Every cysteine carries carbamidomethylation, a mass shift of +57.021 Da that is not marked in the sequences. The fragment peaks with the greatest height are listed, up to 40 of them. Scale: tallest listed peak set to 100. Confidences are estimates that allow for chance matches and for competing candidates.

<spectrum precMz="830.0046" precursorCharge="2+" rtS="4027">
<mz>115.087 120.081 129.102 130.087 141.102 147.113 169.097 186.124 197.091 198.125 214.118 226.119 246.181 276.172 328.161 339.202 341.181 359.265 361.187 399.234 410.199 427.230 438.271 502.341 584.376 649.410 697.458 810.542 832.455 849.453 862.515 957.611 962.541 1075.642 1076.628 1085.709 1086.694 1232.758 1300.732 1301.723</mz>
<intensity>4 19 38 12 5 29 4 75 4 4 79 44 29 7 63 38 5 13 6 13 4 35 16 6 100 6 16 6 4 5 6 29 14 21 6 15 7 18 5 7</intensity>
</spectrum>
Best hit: NVNVFKFIIPQIVK, 99%
Error: +1.6 ppm; Organism: Homo sapiens; Precursor neutral mass: 1657.995 Da
Marked peaks: imm F = 120.081 | y1-H2O = 129.102 | y1-NH3 = 130.087 | y1 = 147.113 | a2 = 186.124 | b2-NH3 = 197.091 | internal PQ-CO = 198.125 | b2 = 214.118 | internal PQ = 226.119 | y2 = 246.181 | internal FK = 276.172 | b3 = 328.161 | internal IPQ = 339.202 | y3 = 359.265 | internal NVF = 361.187 | a4 = 399.234 | b4-NH3 = 410.199 | b4 = 427.230 | internal PQIV = 438.271 | internal KFII = 502.341 | y5 = 584.376 | y6 = 697.458 | y7 = 810.542 | b7 = 849.453 | y8 = 957.611 | b8 = 962.541 | y9 = 1085.709 | b11 = 1300.732

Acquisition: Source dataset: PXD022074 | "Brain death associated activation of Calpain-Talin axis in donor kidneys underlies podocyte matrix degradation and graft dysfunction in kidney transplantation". Sample origin: Homo sapiens. Conditions of this sample: run type: fraction series; material: kidney cortex biopsy, pooled; fraction: gel slice 17. Cleaved with trypsin. The experiment used Q Exactive HF as its mass spectrometer.